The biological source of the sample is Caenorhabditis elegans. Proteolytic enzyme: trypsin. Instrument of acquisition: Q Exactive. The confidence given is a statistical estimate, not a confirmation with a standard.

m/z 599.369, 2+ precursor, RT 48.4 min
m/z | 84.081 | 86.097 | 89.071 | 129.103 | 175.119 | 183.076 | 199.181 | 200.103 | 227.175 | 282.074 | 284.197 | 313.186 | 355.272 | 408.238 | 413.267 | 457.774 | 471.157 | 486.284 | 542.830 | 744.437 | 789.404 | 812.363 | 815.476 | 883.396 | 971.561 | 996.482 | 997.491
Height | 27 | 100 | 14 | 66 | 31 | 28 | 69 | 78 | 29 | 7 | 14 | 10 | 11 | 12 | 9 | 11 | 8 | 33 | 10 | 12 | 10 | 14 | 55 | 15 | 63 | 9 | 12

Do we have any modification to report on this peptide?
No modifications to list.

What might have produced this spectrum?
LIGVAAQEIKR (99%)

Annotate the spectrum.
86.097 = imm L/I, 200.103 = internal AQ, 199.181 = a2, 971.561 = y9, 815.476 = y7, 486.284 = y9^2, 175.119 = y1, 227.175 = b2, 84.081 = imm K-NH3, 284.197 = b3, 408.238 = y7^2, 744.437 = y6, 457.774 = y8^2, 542.830 = y10^2

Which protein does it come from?
Succinate--CoA ligase [GDP-forming] subunit beta, mitochondrial (sucg-1, P53589), residues 201 to 211.

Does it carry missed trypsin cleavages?
Missed sites: 1, after K10.

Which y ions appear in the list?
y1, y6, y7, y8, y9 and y10.

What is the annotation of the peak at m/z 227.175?
m/z: 227.175 | Ion: b2 | Description: the first 2 residues (LI), charge 1+